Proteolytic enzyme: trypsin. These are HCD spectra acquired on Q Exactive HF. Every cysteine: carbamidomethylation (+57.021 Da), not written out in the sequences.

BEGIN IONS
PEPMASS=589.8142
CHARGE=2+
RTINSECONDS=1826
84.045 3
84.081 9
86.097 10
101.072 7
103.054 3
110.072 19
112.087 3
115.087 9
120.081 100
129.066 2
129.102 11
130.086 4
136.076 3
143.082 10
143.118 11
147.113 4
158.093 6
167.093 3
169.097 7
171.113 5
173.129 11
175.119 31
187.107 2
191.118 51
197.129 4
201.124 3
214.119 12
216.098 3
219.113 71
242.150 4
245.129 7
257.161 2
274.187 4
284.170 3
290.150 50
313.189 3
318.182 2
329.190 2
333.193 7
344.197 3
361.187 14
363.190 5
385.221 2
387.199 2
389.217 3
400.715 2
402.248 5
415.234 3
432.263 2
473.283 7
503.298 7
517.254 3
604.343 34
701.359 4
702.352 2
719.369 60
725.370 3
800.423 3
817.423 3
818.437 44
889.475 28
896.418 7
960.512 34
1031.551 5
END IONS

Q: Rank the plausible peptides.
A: FAAAVDTTQVR (confidence 0.99)

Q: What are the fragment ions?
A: y1 (175.119); y2 (274.187); y3 (402.248); y4 (503.298); y5 (604.343); y6 (719.369); y7 (818.437); y8 (889.475); y9 (960.512); y10 (1031.551); b2 (219.113); b3 (290.150); b4 (361.187); y1-NH3 (158.093); y2-NH3 (257.161); y3-NH3 (385.221); y6-H2O (701.359); y7-H2O (800.423); y7-H2O++ (400.715); a2 (191.118); a4 (333.193); internal-AA-CO (115.087); internal-AA (143.082); internal-AV-CO (143.118); internal-AV (171.113); internal-AAA (214.119); internal-AAV (242.150); internal-AAAV (313.189); Imm-Q-NH3 (84.045); Imm-Q (101.072); Imm-R-NH3 (112.087); Imm-F (120.081)

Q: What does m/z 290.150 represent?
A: The m/z 290.150 peak is b3, meaning the first 3 residues (FAA), charge 1+.

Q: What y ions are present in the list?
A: y1, y2, y3, y4, y5, y6, y7, y8, y9 and y10.

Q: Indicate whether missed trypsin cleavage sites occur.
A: Missed sites: 0.